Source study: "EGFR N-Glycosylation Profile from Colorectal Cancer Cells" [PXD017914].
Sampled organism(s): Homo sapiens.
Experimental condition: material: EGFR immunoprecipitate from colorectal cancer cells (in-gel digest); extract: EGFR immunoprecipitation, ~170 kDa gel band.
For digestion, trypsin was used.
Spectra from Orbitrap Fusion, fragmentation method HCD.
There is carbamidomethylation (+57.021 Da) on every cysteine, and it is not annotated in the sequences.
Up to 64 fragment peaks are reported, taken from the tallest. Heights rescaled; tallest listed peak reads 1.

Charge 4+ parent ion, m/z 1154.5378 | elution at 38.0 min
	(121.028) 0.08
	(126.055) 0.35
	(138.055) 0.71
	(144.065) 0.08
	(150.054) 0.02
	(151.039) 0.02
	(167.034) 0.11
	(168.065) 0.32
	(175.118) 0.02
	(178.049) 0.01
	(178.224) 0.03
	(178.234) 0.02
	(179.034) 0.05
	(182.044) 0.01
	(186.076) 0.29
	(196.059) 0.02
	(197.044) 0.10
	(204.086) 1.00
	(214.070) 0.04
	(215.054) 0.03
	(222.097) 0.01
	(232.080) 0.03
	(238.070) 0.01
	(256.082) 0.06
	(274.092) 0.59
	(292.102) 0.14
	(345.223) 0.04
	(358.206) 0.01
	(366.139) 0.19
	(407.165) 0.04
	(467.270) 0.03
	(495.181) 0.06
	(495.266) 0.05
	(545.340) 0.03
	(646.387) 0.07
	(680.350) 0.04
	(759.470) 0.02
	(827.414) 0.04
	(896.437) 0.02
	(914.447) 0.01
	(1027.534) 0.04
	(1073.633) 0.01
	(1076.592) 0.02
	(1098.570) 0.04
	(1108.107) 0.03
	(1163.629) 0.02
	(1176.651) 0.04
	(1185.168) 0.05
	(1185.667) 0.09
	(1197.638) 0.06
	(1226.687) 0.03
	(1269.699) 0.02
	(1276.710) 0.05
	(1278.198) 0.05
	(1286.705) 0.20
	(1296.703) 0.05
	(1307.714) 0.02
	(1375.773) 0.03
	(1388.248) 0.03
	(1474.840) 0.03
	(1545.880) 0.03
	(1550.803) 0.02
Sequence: TKQHGQFSLAVVSLN(HexNAc5Hex4NeuAc2)ITSLGLR
Posterior probability: 90%
Formula: C191H316N38O92; Precursor error: +0.1 ppm; Matched intensity: 74%; Residues the ladder does not order: T1-Q3, G5-Q6, S13-N15, S18-L19, G20-L21
Fragment assignments:
	(121.028) 0.08 ?
	(126.055) 0.35 ?
	(138.055) 0.71 ox HexNAc fragment
	(144.065) 0.08 ox HexNAc fragment
	(150.054) 0.02 ?
	(151.039) 0.02 ?
	(167.034) 0.11 ?
	(168.065) 0.32 ox HexNAc-2H2O
	(175.118) 0.02 y1
	(178.049) 0.01 ?
	(178.224) 0.03 ?
	(178.234) 0.02 ?
	(179.034) 0.05 ?
	(182.044) 0.01 ?
	(186.076) 0.29 ox HexNAc-H2O
	(196.059) 0.02 ?
	(197.044) 0.10 ?
	(204.086) 1.00 ox HexNAc
	(214.070) 0.04 ?
	(215.054) 0.03 ?
	(222.097) 0.01 ?
	(232.080) 0.03 ?
	(238.070) 0.01 ?
	(256.082) 0.06 ?
	(274.092) 0.59 ox NeuAc-H2O
	(292.102) 0.14 ox NeuAc
	(345.223) 0.04 y3
	(358.206) 0.01 b3
	(366.139) 0.19 ox HexHexNAc
	(407.165) 0.04 ?
	(467.270) 0.03 a4
	(495.181) 0.06 ?
	(495.266) 0.05 b4
	(545.340) 0.03 y5
	(646.387) 0.07 y6
	(680.350) 0.04 b6
	(759.470) 0.02 y7
	(827.414) 0.04 b7
	(896.437) 0.02 b8-H2O
	(914.447) 0.01 b8
	(1027.534) 0.04 b9
	(1073.633) 0.01 y10
	(1076.592) 0.02 ?
	(1098.570) 0.04 b10
	(1108.107) 0.03 ?
	(1163.629) 0.02 ?
	(1176.651) 0.04 ?
	(1185.168) 0.05 Y0(2+)
	(1185.667) 0.09 Y0(2+)+i
	(1197.638) 0.06 b11
	(1226.687) 0.03 ?
	(1269.699) 0.02 ?
	(1276.710) 0.05 ?
	(1278.198) 0.05 ?
	(1286.705) 0.20 Y1(2+)
	(1296.703) 0.05 b12
	(1307.714) 0.02 ?
	(1375.773) 0.03 ?
	(1388.248) 0.03 Y2(2+)
	(1474.840) 0.03 ?
	(1545.880) 0.03 ?
	(1550.803) 0.02 ?